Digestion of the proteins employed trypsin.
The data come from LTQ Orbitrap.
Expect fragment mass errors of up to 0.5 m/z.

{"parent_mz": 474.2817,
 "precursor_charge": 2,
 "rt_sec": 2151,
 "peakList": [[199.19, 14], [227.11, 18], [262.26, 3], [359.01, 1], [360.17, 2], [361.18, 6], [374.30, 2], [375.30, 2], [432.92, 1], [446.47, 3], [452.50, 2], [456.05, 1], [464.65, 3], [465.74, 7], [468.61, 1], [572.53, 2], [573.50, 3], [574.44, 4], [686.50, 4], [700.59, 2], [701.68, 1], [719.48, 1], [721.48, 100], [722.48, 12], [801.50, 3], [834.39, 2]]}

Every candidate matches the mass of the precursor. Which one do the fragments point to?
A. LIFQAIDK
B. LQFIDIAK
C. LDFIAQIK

A (LIFQAIDK). The b and y ions that match come to 12 for A, 3 for B and 5 for C.

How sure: confident
Annotation: 199.19 [a2], 227.11 [b2], 262.26 [y2], 361.18 [y6²⁺], 374.30 [b3], 375.30 [y3], 446.47 [y4], 573.50 [b5], 574.44 [y5], 686.50 [b6], 721.48 [y6], 722.48 [y6+i], 801.50 [b7]